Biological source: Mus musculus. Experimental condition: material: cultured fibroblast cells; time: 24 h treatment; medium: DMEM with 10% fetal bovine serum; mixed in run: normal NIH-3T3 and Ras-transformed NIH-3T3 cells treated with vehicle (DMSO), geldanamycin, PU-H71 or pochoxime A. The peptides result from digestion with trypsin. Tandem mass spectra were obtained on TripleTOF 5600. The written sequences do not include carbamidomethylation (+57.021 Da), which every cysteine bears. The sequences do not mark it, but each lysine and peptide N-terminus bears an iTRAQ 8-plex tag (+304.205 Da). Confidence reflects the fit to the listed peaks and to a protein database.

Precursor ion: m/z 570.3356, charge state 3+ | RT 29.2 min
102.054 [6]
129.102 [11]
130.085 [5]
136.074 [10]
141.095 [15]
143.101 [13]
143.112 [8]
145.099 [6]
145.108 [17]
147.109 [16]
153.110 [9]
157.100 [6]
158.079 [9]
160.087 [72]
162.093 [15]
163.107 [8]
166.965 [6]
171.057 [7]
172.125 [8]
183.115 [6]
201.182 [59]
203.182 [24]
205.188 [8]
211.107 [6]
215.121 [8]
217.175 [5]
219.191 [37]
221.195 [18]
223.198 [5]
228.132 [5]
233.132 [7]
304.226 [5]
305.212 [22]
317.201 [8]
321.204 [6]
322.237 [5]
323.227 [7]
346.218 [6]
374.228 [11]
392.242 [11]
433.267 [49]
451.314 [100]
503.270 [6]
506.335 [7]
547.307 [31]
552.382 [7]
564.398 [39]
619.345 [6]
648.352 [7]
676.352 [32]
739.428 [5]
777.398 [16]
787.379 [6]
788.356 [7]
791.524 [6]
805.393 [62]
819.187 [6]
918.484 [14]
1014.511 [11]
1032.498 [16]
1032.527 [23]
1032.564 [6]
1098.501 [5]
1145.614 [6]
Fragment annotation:
m/z 451.314: y(1) +K
m/z 564.398: y(2) +L
m/z 791.524: y(4) +NL
m/z 433.267: b(1) +Q
m/z 547.307: b(2) +N
m/z 676.352: b(3) +E
m/z 805.393: b(4) +E
m/z 918.484: b(5) +L
m/z 1032.527: b(6) +N
m/z 787.379: b(4)-18
m/z 1014.511: b(6)-18
m/z 648.352: a(3)
m/z 777.398: a(4)
m/z 102.054: immonium E
m/z 305.212: whole tag
Candidate peptides:
  QNEELNLLK (prob. 99%)
Modified residues: only the fixed ones; Calculated mass: 1707.9981 Da; Mass error: -7.6 ppm; Share of listed intensity explained: 43%; Backbone bonds with an ion: 8 of 8; Source protein: Kinectin (Ktn1, Q61595)